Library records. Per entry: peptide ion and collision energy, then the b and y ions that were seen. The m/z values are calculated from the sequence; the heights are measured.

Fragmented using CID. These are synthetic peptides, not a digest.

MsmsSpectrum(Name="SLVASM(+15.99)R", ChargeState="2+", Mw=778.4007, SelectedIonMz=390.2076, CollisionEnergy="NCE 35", MZ=np.array([175.119, 201.123, 290.150, 300.192, 322.154, 346.692, 371.229, 409.186, 458.261, 480.223, 579.292, 605.296]), i=np.array([22, 508, 207, 302, 22, 15, 106, 151, 12, 540, 1000, 14]), ann=["y1", "b2", "y5^2", "b3", "y2", "y6^2", "b4", "y3", "b5", "y4", "y5", "b6"])

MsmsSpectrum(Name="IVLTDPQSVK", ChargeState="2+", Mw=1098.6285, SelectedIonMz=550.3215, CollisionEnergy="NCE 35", MZ=np.array([213.160, 246.181, 326.244, 333.213, 337.179, 387.703, 427.292, 444.245, 461.272, 493.779, 542.318, 558.325, 639.371, 673.352, 767.430, 774.399, 854.462, 887.483, 953.530, 986.552]), i=np.array([279, 4, 76, 20, 1, 1, 56, 228, 4, 26, 107, 111, 1, 138, 18, 302, 6, 1000, 34, 19]), ann=["b2", "y2", "b3", "y3", "y6^2", "y7^2", "b4", "y8^2", "y4", "y9^2", "b5", "y5", "b6", "y6", "b7", "y7", "b8", "y8", "b9", "y9"])

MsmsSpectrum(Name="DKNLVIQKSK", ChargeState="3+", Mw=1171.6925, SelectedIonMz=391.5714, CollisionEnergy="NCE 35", MZ=np.array([117.576, 147.113, 234.145, 236.132, 244.129, 285.666, 302.195, 342.208, 351.729, 358.172, 362.240, 406.237, 408.271, 465.293, 470.285, 471.256, 490.298, 513.801, 529.340, 570.325, 603.382, 683.409, 702.451, 811.467, 815.535, 939.562]), i=np.array([2, 132, 71, 29, 125, 96, 422, 102, 130, 103, 342, 17, 85, 495, 105, 597, 707, 154, 47, 485, 1000, 45, 60, 9, 3, 3]), ann=["y2^2", "y1", "y2", "b4^2", "b2", "b5^2", "y5^2", "b6^2", "y6^2", "b3", "y3", "b7^2", "y7^2", "y8^2", "b8^2", "b4", "y4", "b9^2", "y9^2", "b5", "y5", "b6", "y6", "b7", "y7", "b8"])

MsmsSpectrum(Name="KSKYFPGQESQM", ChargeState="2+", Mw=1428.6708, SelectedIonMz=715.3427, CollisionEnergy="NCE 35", MZ=np.array([216.134, 278.117, 344.229, 365.149, 376.211, 494.192, 507.293, 533.272, 576.788, 622.250, 640.817, 651.295, 654.361, 679.272, 751.414, 776.324, 808.435, 923.393, 936.494, 1065.536, 1086.456, 1152.568, 1214.551, 1280.627, 1301.583]), i=np.array([36, 20, 67, 56, 5, 39, 68, 159, 67, 72, 523, 422, 631, 74, 72, 1000, 19, 225, 129, 193, 59, 113, 28, 5, 103]), ann=["b2", "y2", "b3", "y3", "b6^2", "y4", "b4", "b9^2", "b10^2", "y5", "b11^2", "y11^2", "b5", "y6", "b6", "y7", "b7", "y8", "b8", "b9", "y9", "b10", "y10", "b11", "y11"])

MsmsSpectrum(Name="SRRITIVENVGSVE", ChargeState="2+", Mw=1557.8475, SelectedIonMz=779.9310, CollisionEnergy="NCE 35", MZ=np.array([244.140, 247.129, 334.161, 391.182, 400.242, 413.767, 478.288, 490.251, 513.326, 535.309, 584.844, 604.294, 613.354, 614.373, 656.870, 658.364, 706.404, 727.457, 733.336, 736.415, 826.526, 832.405, 945.489, 955.568, 1046.536, 1069.611, 1159.620, 1168.680, 1225.701, 1312.733, 1315.722, 1411.802]), i=np.array([43, 30, 14, 39, 45, 68, 302, 63, 46, 386, 63, 127, 208, 132, 1000, 141, 808, 112, 71, 184, 115, 53, 29, 236, 79, 37, 54, 19, 12, 9, 84, 8]), ann=["b2", "y2", "y3", "y4", "b3", "b7^2", "b8^2", "y5", "b4", "b9^2", "b10^2", "y6", "b11^2", "b5", "b12^2", "y12^2", "b13^2", "b6", "y7", "y13^2", "b7", "y8", "y9", "b8", "y10", "b9", "y11", "b10", "b11", "b12", "y12", "b13"])

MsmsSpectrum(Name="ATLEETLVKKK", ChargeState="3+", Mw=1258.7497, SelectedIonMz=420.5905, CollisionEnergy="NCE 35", MZ=np.array([138.108, 147.113, 173.092, 202.155, 251.689, 275.208, 286.176, 308.231, 358.755, 403.303, 415.219, 423.276, 487.798, 493.282, 502.371, 544.340, 557.329, 594.864, 615.455, 645.309, 716.503, 758.393, 845.545, 857.461, 974.588, 985.556]), i=np.array([1, 4, 83, 1, 3, 2, 4, 4, 17, 6, 1, 4, 193, 1, 4, 1000, 21, 57, 1, 1, 1, 1, 1, 1, 1, 1]), ann=["y2^2", "y1", "b2", "y3^2", "y4^2", "y2", "b3", "y5^2", "y6^2", "y3", "b4", "y7^2", "y8^2", "b9^2", "y4", "y9^2", "b10^2", "y10^2", "y5", "b6", "y6", "b7", "y7", "b8", "y8", "b9"])

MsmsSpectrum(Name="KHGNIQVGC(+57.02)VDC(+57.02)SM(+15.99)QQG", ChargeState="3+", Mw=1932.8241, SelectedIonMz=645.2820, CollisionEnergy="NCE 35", MZ=np.array([204.098, 219.116, 266.161, 323.183, 332.156, 339.688, 389.222, 417.733, 437.226, 479.192, 497.748, 547.282, 550.310, 566.224, 604.796, 678.368, 684.811, 726.255, 728.327, 777.437, 801.845, 834.458, 841.281, 865.874, 903.372, 929.903, 940.350, 994.489, 1093.557, 1100.380, 1157.402, 1208.584, 1256.470, 1368.615, 1384.529, 1455.647]), i=np.array([29, 4, 16, 16, 24, 150, 523, 66, 15, 26, 147, 346, 135, 37, 145, 71, 145, 62, 111, 52, 810, 48, 106, 1000, 105, 17, 50, 8, 8, 16, 168, 3, 49, 1, 2, 1]), ann=["y2", "b4^2", "b2", "b3", "y3", "b6^2", "b7^2", "b8^2", "b4", "y4", "b9^2", "b10^2", "b5", "y5", "b11^2", "b6", "b12^2", "y6", "b13^2", "b7", "b14^2", "b8", "y7", "b15^2", "y16^2", "b16^2", "y8", "b9", "b10", "y9", "y10", "b11", "y11", "b12", "y12", "b13"])

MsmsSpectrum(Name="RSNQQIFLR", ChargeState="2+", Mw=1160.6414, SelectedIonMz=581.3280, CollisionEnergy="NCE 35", MZ=np.array([175.119, 243.625, 244.140, 288.203, 307.654, 358.183, 364.196, 402.740, 435.271, 437.730, 486.242, 494.272, 503.277, 548.355, 614.300, 676.414, 727.385, 804.473, 874.453, 918.516, 987.537, 1005.548]), i=np.array([376, 59, 53, 87, 87, 84, 105, 14, 226, 70, 188, 36, 78, 306, 421, 142, 915, 117, 768, 233, 1000, 605]), ann=["y1", "b4^2", "b2", "y2", "b5^2", "b3", "b6^2", "y6^2", "y3", "b7^2", "b4", "b8^2", "y8^2", "y4", "b5", "y5", "b6", "y6", "b7", "y7", "b8", "y8"])

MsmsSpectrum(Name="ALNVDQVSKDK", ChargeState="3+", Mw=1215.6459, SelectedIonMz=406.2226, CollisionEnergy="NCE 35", MZ=np.array([131.574, 147.113, 185.128, 239.137, 262.140, 288.671, 299.171, 352.701, 390.235, 398.240, 410.214, 459.748, 477.267, 478.264, 513.267, 516.770, 535.777, 573.312, 576.335, 641.325, 704.394, 740.394, 819.421, 827.426, 918.489]), i=np.array([1, 4, 73, 1, 2, 2, 12, 9, 3, 20, 3, 83, 9, 4, 5, 1000, 7, 36, 5, 3, 2, 1, 4, 1, 1]), ann=["y2^2", "y1", "b2", "y4^2", "y2", "y5^2", "b3", "y6^2", "y3", "b4", "y7^2", "y8^2", "y4", "b9^2", "b5", "y9^2", "b10^2", "y10^2", "y5", "b6", "y6", "b7", "y7", "b8", "y8"])

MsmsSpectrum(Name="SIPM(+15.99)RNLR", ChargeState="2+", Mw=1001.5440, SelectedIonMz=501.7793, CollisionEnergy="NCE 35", MZ=np.array([175.119, 201.123, 279.677, 288.203, 298.176, 301.160, 353.195, 358.181, 401.721, 402.246, 414.723, 445.212, 458.263, 558.347, 601.313, 705.382, 715.356, 802.435, 828.440]), i=np.array([164, 91, 22, 61, 7, 28, 8, 8, 1000, 1000, 10, 12, 26, 26, 39, 8, 48, 114, 303]), ann=["y1", "b2", "y4^2", "y2", "b3", "b5^2", "y5^2", "b6^2", "y6^2", "y3", "b7^2", "b4", "y7^2", "y4", "b5", "y5", "b6", "y6", "b7"])

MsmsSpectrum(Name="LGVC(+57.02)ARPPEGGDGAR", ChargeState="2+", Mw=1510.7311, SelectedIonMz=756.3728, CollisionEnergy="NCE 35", MZ=np.array([246.156, 270.181, 303.178, 331.149, 379.675, 418.204, 426.231, 428.201, 430.212, 475.226, 501.249, 506.252, 519.263, 532.247, 541.771, 547.774, 605.288, 621.786, 633.798, 657.350, 661.290, 669.317, 671.320, 699.831, 758.343, 851.456, 855.396, 980.498, 1011.497, 1037.520, 1082.534, 1094.541, 1209.568, 1242.564, 1266.590, 1337.627]), i=np.array([4, 14, 601, 15, 3, 15, 29, 35, 18, 18, 23, 28, 9, 348, 52, 7, 15, 20, 23, 379, 30, 36, 86, 37, 3, 6, 665, 368, 2, 24, 4, 14, 1000, 3, 15, 88]), ann=["y2", "b3", "y3", "y7^2", "y8^2", "y4", "b8^2", "y9^2", "b4", "y5", "b5", "y10^2", "b10^2", "y6", "y11^2", "b11^2", "b12^2", "y12^2", "b13^2", "b6", "y7", "b14^2", "y13^2", "y14^2", "y8", "b8", "y9", "b9", "y10", "b10", "y11", "b11", "b12", "y12", "b13", "b14"])